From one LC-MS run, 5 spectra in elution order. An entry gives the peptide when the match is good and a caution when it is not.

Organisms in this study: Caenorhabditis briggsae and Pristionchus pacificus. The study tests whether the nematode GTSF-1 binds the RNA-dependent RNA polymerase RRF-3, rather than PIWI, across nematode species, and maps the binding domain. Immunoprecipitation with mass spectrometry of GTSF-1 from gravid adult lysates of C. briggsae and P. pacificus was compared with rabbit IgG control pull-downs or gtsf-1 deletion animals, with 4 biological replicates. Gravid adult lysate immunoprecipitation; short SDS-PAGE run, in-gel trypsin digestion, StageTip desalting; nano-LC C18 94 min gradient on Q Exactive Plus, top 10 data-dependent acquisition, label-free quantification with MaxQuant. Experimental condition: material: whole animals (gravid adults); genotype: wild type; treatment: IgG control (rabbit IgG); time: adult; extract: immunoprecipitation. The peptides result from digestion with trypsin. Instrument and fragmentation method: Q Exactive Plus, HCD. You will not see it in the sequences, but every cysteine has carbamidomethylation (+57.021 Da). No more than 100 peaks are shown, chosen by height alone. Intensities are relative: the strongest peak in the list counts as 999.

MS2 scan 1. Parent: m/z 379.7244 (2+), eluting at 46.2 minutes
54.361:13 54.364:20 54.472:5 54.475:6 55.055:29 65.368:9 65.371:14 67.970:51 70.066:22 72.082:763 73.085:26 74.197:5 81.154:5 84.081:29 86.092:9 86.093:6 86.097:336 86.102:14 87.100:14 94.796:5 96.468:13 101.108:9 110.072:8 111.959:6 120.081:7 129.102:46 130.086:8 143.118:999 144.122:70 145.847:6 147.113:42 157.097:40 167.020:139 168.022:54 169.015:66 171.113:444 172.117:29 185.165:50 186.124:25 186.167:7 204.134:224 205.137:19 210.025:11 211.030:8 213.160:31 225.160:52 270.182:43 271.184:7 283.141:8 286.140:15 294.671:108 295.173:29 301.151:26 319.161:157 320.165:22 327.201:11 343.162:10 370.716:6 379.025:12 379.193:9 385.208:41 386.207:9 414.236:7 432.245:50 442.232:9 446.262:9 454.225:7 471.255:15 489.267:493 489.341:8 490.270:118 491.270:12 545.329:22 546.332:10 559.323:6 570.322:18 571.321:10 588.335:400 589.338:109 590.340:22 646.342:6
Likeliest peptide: GLVGIDGK 0.95
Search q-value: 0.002; Precursor neutral mass: 757.434 Da
Identified fragments:
| m/z | ion |
|---|---|
| 72.082 | Imm-V |
| 73.085 | Imm-V 13C |
| 84.081 | Imm-K-NH3 |
| 86.097 | Imm-L/I |
| 87.100 | Imm-L/I 13C |
| 101.108 | Imm-K |
| 129.102 | y_1-H2O |
| 130.086 | y_1-NH3 |
| 143.118 | a_2 |
| 144.122 | a_2 13C |
| 147.113 | y_1 |
| 157.097 | int(VG) |
| 171.113 | b_2 |
| 172.117 | b_2 13C |
| 185.165 | int(LV-CO) |
| 186.124 | y_2-H2O |
| 186.167 | int(LV-CO) 13C |
| 204.134 | y_2 |
| 205.137 | y_2 13C |
| 213.160 | int(LV) |
| 270.182 | b_3 |
| 271.184 | b_3 13C |
| 286.140 | int(GID) |
| 294.671 | y_6(2+) |
| 295.173 | y_6(2+) 13C |
| 301.151 | y_3-H2O |
| 319.161 | y_3 |
| 320.165 | y_3 13C |
| 327.201 | b_4 |
| 343.162 | int(GIDG) |
| 370.716 | p-H2O(2+) |
| 385.208 | int(VGID) |
| 386.207 | int(VGID) 13C |
| 414.236 | y_4-H2O |
| 432.245 | y_4 |
| 471.255 | y_5-H2O |
| 489.267 | y_5 |
| 490.270 | y_5 13C |
| 491.270 | y_5 13C2 |
| 570.322 | y_6-H2O |
| 571.321 | y_6-H2O 13C |
| 588.335 | y_6 |
| 589.338 | y_6 13C |
| 590.340 | y_6 13C2 |

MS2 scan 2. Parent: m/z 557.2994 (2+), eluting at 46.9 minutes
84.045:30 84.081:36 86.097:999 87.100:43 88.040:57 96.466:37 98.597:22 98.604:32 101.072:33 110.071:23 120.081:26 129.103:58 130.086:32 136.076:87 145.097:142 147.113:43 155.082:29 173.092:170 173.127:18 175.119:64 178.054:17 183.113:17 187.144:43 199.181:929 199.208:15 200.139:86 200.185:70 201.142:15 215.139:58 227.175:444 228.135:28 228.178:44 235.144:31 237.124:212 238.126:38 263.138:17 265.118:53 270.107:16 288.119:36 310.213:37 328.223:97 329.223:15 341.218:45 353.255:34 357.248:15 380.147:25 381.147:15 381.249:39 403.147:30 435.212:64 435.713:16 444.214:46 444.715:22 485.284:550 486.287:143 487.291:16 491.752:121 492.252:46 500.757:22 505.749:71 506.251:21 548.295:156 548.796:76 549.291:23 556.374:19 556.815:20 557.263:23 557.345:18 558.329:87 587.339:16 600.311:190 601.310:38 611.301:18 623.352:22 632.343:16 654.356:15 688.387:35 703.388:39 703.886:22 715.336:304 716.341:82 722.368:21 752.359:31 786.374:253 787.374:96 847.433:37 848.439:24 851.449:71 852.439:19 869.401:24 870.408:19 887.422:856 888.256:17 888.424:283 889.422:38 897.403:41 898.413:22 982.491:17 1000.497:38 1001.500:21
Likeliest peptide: LLTADDPNVR 0.99
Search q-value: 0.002; Precursor neutral mass: 1112.584 Da
Identified fragments:
| m/z | ion |
|---|---|
| 86.097 | Imm-L/I |
| 87.100 | Imm-L/I 13C |
| 88.040 | Imm-D |
| 145.097 | int(TA-CO) |
| 155.082 | int(TA-H2O) |
| 173.092 | int(TA) |
| 175.119 | y_1 |
| 187.144 | int(LT-CO) |
| 199.181 | a_2 |
| 200.185 | a_2 13C |
| 215.139 | int(LT) |
| 227.175 | b_2 |
| 228.178 | b_2 13C |
| 270.107 | int(TAD-H2O) |
| 288.119 | int(TAD) |
| 310.213 | b_3-H2O |
| 328.223 | b_3 |
| 329.223 | b_3 13C |
| 381.249 | b_4-H2O |
| 403.147 | int(TADD) |
| 435.212 | y_8-H2O(2+) |
| 435.713 | y_8-H2O(2+) 13C |
| 444.214 | y_8(2+) |
| 444.715 | y_8(2+) 13C |
| 485.284 | y_4 |
| 486.287 | y_4 13C |
| 487.291 | y_4 13C2 |
| 491.752 | y_9-H2O(2+) |
| 492.252 | y_9-H2O(2+) 13C |
| 500.757 | y_9(2+) |
| 548.295 | p-H2O(2+) |
| 548.796 | p-H2O(2+) 13C |
| 600.311 | y_5 |
| 601.310 | y_5 13C |
| 611.301 | b_6-H2O |
| 715.336 | y_6 |
| 716.341 | y_6 13C |
| 786.374 | y_7 |
| 787.374 | y_7 13C |
| 887.422 | y_8 |
| 888.424 | y_8 13C |
| 889.422 | y_8 13C2 |
| 982.491 | y_9-H2O |
| 1000.497 | y_9 |
| 1001.500 | y_9 13C |

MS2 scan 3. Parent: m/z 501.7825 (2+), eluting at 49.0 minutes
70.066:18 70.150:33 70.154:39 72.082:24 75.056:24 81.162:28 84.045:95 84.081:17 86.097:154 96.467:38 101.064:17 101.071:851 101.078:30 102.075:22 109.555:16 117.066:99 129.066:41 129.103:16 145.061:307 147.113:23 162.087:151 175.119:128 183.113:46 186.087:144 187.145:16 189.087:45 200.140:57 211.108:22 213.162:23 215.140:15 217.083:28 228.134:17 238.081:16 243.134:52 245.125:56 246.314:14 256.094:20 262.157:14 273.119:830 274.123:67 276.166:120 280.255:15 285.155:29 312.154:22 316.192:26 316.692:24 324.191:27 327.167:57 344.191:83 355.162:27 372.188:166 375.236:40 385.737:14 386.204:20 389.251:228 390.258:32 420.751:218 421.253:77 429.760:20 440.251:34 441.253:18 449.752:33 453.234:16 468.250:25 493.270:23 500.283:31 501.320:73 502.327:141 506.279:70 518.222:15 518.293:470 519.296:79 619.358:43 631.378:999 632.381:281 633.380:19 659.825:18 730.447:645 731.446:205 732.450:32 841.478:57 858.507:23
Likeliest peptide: SGQVRRGSR 0.25
Precursor neutral mass: 1001.550 Da
Identified fragments:
| m/z | ion |
|---|---|
| 72.082 | Imm-V |
| 84.045 | Imm-Q-NH3 |
| 101.071 | Imm-Q |
| 102.075 | Imm-Q 13C |
| 117.066 | a_2 |
| 145.061 | b_2 |
| 175.119 | y_1 |
| 186.087 | int(GQ) |
| 200.140 | int(QV-CO) |
| 228.134 | int(QV) |
| 245.125 | a_3 |
| 256.094 | b_3-NH3 |
| 262.157 | y_2 |
| 273.119 | b_3 |
| 274.123 | b_3 13C |
| 285.155 | int(GQV) |
| 316.192 | y_5(2+) |
| 344.191 | a_4 |
| 355.162 | b_4-NH3 |
| 372.188 | b_4 |
| 420.751 | y_7-H2O(2+) |
| 421.253 | y_7-H2O(2+) 13C |
| 429.760 | y_7(2+) |
| 449.752 | y_8-NH3(2+) |
| 493.270 | p-NH3(2+) |
| 631.378 | y_5 |
| 632.381 | y_5 13C |
| 633.380 | y_5 13C2 |
| 730.447 | y_6 |
| 731.446 | y_6 13C |
| 732.450 | y_6 13C2 |
| 841.478 | y_7-NH3 |
| 858.507 | y_7 |

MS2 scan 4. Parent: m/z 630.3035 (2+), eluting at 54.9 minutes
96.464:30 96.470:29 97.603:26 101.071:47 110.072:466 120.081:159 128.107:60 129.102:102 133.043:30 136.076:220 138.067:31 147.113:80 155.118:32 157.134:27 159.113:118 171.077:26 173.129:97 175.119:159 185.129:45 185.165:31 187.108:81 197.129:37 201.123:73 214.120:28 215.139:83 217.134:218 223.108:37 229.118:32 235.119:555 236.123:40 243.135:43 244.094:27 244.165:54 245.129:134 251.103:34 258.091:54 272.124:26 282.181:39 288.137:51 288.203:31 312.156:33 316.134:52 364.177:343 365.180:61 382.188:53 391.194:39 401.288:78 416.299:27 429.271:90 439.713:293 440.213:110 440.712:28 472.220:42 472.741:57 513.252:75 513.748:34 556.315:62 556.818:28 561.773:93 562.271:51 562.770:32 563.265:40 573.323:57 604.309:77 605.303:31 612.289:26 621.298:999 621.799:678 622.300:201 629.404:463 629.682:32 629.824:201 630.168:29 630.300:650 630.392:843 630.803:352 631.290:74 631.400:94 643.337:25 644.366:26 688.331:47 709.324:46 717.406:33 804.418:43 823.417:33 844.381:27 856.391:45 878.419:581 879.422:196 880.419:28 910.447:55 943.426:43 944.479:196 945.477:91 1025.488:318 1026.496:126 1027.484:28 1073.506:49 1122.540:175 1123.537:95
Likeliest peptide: HPFPCPTTFR 0.75
Precursor neutral mass: 1258.592 Da
Identified fragments:
| m/z | ion |
|---|---|
| 110.072 | Imm-H |
| 120.081 | Imm-F |
| 133.043 | Imm-C(cam) |
| 175.119 | y_1 |
| 217.134 | int(PF-CO) |
| 235.119 | b_2 |
| 236.123 | b_2 13C |
| 245.129 | int(PF) |
| 258.091 | int(PC) |
| 364.177 | b_3-H2O |
| 365.180 | b_3-H2O 13C |
| 382.188 | b_3 |
| 439.713 | y_7(2+) |
| 440.213 | y_7(2+) 13C |
| 440.712 | y_7(2+) 13C2 |
| 513.252 | y_8(2+) |
| 513.748 | y_8(2+) 13C |
| 561.773 | y_9(2+) |
| 562.271 | y_9(2+) 13C |
| 562.770 | y_9(2+) 13C2 |
| 604.309 | y_5-NH3 |
| 621.298 | p-H2O(2+) |
| 621.799 | p-H2O(2+) 13C |
| 622.300 | p-H2O(2+) 13C2 |
| 630.300 | p(2+) |
| 630.803 | p(2+) 13C |
| 878.419 | y_7 |
| 879.422 | y_7 13C |
| 880.419 | y_7 13C2 |
| 1025.488 | y_8 |
| 1026.496 | y_8 13C |
| 1122.540 | y_9 |
| 1123.537 | y_9 13C |

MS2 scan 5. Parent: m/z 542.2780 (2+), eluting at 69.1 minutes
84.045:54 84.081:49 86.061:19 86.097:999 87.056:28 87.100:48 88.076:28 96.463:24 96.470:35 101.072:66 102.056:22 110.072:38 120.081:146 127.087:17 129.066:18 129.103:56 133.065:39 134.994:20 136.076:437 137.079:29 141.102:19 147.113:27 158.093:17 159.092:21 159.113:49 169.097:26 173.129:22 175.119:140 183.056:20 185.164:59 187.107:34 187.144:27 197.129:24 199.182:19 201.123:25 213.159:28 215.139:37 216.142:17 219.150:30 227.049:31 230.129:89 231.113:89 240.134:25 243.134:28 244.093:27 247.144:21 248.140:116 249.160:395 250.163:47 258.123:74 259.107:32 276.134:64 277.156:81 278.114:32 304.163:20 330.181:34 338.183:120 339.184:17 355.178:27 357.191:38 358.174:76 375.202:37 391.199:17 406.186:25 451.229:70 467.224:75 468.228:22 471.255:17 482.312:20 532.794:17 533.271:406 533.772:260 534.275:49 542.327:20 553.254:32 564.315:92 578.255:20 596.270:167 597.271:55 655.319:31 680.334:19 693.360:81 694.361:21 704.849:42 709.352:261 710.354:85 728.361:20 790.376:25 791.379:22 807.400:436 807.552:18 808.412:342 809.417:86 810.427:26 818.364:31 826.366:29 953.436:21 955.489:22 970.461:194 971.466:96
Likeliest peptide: IYNELFER 0.95
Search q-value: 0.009; Precursor neutral mass: 1082.541 Da
Identified fragments:
| m/z | ion |
|---|---|
| 84.045 | Imm-E-H2O |
| 86.097 | Imm-L/I |
| 87.056 | Imm-N |
| 87.100 | Imm-L/I 13C |
| 102.056 | Imm-E |
| 120.081 | Imm-F |
| 136.076 | Imm-Y |
| 137.079 | Imm-Y 13C |
| 158.093 | y_1-NH3 |
| 175.119 | y_1 |
| 215.139 | int(EL-CO) |
| 243.134 | int(EL) |
| 244.093 | int(NE) |
| 249.160 | a_2 |
| 250.163 | a_2 13C |
| 277.156 | b_2 |
| 278.114 | int(YN) |
| 304.163 | y_2 |
| 391.199 | b_3 |
| 451.229 | y_3 |
| 533.271 | p-H2O(2+) |
| 533.772 | p-H2O(2+) 13C |
| 534.275 | p-H2O(2+) 13C2 |
| 564.315 | y_4 |
| 693.360 | y_5 |
| 694.361 | y_5 13C |
| 790.376 | y_6-NH3 |
| 791.379 | y_6-NH3 13C |
| 807.400 | y_6 |
| 953.436 | y_7-NH3 |
| 970.461 | y_7 |
| 971.466 | y_7 13C |